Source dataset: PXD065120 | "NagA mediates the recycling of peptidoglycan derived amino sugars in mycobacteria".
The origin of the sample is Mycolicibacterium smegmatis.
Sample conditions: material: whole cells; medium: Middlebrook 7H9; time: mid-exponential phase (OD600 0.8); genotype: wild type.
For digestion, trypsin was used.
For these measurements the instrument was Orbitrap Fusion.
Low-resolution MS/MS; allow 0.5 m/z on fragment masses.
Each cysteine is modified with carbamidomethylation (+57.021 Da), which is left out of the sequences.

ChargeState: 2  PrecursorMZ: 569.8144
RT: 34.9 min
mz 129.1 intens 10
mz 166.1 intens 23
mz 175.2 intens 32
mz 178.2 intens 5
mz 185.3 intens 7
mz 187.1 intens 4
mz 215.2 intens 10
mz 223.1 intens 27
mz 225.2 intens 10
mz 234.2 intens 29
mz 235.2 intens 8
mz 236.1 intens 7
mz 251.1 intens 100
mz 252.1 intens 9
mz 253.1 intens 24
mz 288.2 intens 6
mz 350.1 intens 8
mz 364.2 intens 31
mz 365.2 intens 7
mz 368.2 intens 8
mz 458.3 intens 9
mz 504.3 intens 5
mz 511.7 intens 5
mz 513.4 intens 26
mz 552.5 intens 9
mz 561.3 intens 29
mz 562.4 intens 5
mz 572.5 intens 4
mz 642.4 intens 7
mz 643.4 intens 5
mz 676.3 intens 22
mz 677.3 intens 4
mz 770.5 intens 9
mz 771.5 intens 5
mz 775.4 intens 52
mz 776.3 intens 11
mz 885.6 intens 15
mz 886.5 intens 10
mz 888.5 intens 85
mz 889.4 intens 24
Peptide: LHLVDTVADR
Confidence: very strong
Mods: none; Molecular formula: C49H83N15O16; Mass error: +0.0 ppm; Explained intensity: 65%; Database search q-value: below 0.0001; Taxon: Mycolicibacterium smegmatis; Stretches of unproven order: T6-D9
Identified fragments: 251.1 [b2], 888.5 [y8], 775.4 [y7], 175.2 [y1], 364.2 [b3], 561.3 [y5], 223.1 [a2], 513.4 [y9^2], 889.4 [y8 M+1], 676.3 [y6], 776.3 [y7 M+1], 365.2 [b3 M+1], 504.3 [y9-H2O^2], 562.4 [y5 M+1], 677.3 [y6 M+1]